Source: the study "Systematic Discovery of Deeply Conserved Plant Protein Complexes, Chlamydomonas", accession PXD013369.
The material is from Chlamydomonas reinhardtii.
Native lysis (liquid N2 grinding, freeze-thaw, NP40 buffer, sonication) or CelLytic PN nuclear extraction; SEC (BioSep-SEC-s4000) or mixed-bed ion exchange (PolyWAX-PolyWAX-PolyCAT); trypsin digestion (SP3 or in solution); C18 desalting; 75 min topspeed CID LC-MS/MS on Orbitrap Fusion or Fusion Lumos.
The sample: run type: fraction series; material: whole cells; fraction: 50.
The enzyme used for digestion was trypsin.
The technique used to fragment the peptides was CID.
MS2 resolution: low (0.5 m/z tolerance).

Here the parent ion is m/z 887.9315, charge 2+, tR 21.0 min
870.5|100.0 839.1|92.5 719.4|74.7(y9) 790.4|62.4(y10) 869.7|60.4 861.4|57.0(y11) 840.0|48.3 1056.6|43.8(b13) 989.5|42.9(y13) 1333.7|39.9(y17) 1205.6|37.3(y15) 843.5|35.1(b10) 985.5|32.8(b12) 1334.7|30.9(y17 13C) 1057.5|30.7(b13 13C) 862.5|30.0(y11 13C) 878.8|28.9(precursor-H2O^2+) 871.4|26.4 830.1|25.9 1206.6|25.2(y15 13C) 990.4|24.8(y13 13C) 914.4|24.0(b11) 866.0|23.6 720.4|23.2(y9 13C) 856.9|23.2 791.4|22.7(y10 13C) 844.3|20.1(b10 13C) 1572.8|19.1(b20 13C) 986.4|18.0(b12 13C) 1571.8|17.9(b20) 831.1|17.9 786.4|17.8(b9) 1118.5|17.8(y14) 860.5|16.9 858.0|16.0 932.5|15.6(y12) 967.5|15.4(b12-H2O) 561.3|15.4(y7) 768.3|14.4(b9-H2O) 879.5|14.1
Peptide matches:
* AAEAVGASEGAAAGTSAAGAGK - 0.90
Mods: none
Elemental formula: C71H119N23O30
Monoisotopic mass: 1773.8493 Da
Precursor mass error: -0.5 ppm
Explained intensity: 64%
Backbone bonds with an ion: 10 of 21
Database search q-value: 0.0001
Observed mass: 1773.848 Da
Residues whose order the peaks leave open: A1-V5, G6-A7, G14-T15, S16-A20, G21-K22